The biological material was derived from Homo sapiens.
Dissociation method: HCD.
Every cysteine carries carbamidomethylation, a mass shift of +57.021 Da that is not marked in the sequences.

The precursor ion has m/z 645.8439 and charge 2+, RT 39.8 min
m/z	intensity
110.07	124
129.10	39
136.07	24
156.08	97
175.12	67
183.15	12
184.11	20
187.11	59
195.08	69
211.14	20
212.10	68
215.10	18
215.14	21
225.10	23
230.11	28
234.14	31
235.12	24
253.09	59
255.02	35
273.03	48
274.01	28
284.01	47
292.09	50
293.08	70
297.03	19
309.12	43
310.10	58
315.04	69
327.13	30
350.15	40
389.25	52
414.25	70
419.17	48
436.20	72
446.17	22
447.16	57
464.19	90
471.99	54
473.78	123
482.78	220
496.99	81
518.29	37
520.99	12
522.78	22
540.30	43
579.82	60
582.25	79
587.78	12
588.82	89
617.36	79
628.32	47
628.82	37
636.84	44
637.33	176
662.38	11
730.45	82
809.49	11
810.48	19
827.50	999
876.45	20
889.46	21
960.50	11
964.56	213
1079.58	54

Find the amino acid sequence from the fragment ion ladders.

Precursor m/z 645.8439 at 2+ works out to 1289.673 Da neutral mass.

From a start of water plus a proton (19.018), the y ions read from the C-terminal end:
y1 175.12: +156.10 = R
y3 389.25: +214.13 = tentatively L/I + T, order unknown
y4 518.29: +129.04 = E
y5 617.36: +99.07 = V
y6 730.45: +113.09 = L/I
y7 827.50: +97.05 = P
y8 964.56: +137.06 = H
y9 1079.58: +115.02 = D
Subtract the last y ion from the whole peptide (MH+): 211.10 = tentatively N + P, order unknown

b ions: N-terminus first, starting mass one proton (1.007):
b2 212.10: +211.09 = tentatively N + P, order unknown
b3 327.13: +115.03 = D
b4 464.19: +137.06 = H

Putting the steps together: [211.09 Da]DHPLVE[214.13 Da]R. This is not a full sequence. L is written for L/I.

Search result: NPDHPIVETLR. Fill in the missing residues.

NP weighs 211.096, for the gap of 211.09.
TL weighs 214.132, for the gap of 214.13.
The peptide's calculated mass is 1289.673 Da.

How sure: 99%
Peaks accounted for:
175.12  y1
389.25  y3
518.29  y4
617.36  y5
730.45  y6
827.50  y7
414.25  y7^2
964.56  y8
482.78  y8^2
1079.58  y9
540.30  y9^2
588.82  y10^2
212.10  b2
327.13  b3
464.19  b4
809.49  y7-18
810.48  y7-17
473.78  y8-18^2
579.82  y10-18^2
195.08  b2-17
309.12  b3-18
310.10  b3-17
446.17  b4-18
447.16  b4-17
184.11  a2
436.20  a4
636.84  prec-18^2
637.33  prec-17^2
183.15  PI-28 internal
211.14  PI internal
215.14  TL internal
225.10  DH-28 internal
235.12  HP internal
253.09  DH internal
350.15  PDH internal
110.07  imm. H